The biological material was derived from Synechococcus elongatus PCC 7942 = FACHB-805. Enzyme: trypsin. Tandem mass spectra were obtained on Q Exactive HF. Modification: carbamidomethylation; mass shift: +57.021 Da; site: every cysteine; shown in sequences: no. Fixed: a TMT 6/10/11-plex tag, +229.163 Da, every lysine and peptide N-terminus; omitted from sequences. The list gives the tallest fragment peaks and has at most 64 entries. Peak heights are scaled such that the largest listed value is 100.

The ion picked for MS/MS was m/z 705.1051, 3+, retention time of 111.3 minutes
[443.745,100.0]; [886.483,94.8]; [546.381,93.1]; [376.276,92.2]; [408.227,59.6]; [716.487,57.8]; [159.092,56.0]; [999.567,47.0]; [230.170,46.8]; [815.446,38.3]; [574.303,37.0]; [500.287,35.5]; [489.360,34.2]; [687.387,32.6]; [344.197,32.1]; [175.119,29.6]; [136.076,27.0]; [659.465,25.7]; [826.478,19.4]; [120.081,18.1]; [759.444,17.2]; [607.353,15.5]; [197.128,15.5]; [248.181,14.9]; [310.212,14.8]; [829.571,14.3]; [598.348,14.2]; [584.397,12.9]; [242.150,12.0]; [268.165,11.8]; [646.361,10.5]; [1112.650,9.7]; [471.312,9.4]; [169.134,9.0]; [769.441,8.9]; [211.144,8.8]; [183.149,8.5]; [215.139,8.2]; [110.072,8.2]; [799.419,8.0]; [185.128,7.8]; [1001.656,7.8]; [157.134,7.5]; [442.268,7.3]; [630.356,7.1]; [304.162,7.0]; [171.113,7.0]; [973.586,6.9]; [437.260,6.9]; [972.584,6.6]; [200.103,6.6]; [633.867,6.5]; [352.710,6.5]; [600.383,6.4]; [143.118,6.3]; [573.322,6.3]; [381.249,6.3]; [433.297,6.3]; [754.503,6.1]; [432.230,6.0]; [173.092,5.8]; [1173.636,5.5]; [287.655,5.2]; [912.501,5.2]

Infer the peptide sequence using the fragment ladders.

For the precursor at m/z 705.1051 in charge state 3+, the neutral mass is 2112.293 Da.

y series read C-terminus first; origin at water plus a proton (19.018):
y1 376.276: +357.258 = K(+229.16)
y2 489.360: +113.084 = L/I
y3 546.381: +57.021 = G
y4 659.465: +113.084 = L/I
y5 716.487: +57.022 = G
y6 829.571: +113.084 = L/I
y8 1001.656: +172.085 = a gap that fits A + T (order open)
Beyond the last y ion, up to the whole peptide (MH+): 1111.64 = residues left unassigned

b series, N-terminal residue first, counted from a proton (1.007):
b? 574.303: +573.296 = residues left unassigned
b? 687.387: +113.084 = L/I
b? 815.446: +128.059 = Q
b? 886.483: +71.037 = A
b? 999.567: +113.084 = L/I
b? 1112.650: +113.083 = L/I

Combined: <gap 573.296>LQALL<gap 172.085>LGLGLK. These steps give only the mass of each gap. Each L may be isoleucine.

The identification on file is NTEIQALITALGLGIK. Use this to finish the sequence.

573.296 Da is [TMT6plex]-NTE, whose residues add up to 573.296.
172.085 Da is TA, whose residues add up to 172.085.
The whole peptide comes to 2112.292 Da, against 2112.293 measured.

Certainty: 0.99
Ion assignments: internal LG-CO at 143.12 | internal AL-CO at 157.13 | internal LG at 171.11 | internal TA at 173.09 | internal AL at 185.13 | internal IT-H2O at 197.13 | internal QA at 200.10 | internal IT at 215.14 | intact tag at 230.17 | internal IQ at 242.15 | y(1) at 376.28 | y(2) at 489.36 | y(3) at 546.38 | b(3) at 574.30 | y(4) at 659.47 | b(4) at 687.39 | y(5) at 716.49 | b(5) at 815.45 | y(6) at 829.57 | b(6) at 886.48 | b(7) at 999.57 | y(8) at 1001.66 | b(8) at 1112.65